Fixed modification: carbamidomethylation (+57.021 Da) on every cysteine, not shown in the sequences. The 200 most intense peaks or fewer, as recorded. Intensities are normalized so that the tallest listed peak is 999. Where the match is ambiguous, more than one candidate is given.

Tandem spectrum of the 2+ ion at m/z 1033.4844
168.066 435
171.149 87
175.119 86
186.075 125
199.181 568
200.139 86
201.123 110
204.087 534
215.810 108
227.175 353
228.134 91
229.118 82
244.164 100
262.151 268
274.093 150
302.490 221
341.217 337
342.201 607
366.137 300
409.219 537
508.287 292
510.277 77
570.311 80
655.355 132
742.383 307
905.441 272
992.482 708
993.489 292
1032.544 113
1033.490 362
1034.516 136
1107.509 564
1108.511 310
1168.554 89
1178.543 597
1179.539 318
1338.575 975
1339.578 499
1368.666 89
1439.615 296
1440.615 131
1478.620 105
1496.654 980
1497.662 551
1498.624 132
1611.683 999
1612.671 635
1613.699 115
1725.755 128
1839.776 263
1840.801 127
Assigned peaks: y1+ = 175.12; y2+ = 262.15; y3+ = 409.22; y4+ = 508.29; y5+ = 655.36; y6+ = 742.38; y7+ = 905.44; y8+ = 992.48; y9+ = 1107.51; y10+ = 1178.54; y11+ = 1338.58; y12+ = 1439.62; y13+ = 1496.65; y14+ = 1611.68; y16+ = 1839.78; b2+ = 227.18; b3+ = 342.20; b5+ = 570.31; y13-H2O+ = 1478.62; a2+ = 199.18; internal LN(deam)-CO = 201.12; internal LN(deam) = 229.12; y8+ 13C = 993.49; y9+ 13C = 1108.51; y10+ 13C = 1179.54; y11+ 13C = 1339.58; y12+ 13C = 1440.62; y13+ 13C = 1497.66
Putative peptide: LLN(deam)LDGTCADSYSFVFSR
Posterior probability: 0.95
Modified residues: deamidation on N3
Formula: C91H136N22O31S
Theoretical neutral mass: 2064.9463 Da
Mass error: +3.9 ppm
Share of listed intensity explained: 71%
Bond coverage: 16 of 17
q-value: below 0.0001
Source protein: Retinol-binding protein 4 (RBP4, P02753)
Species: Homo sapiens
Precursor neutral mass: 2064.954 Da
Residues whose order the peaks leave open: none

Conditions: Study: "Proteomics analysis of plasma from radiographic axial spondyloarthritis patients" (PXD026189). Sample: Homo sapiens. Experimental condition: material: depleted plasma; treatment: adalimumab; clinical group: axial spondyloarthritis, responder. The digesting enzyme was trypsin. Note that the instrument was Q Exactive HF.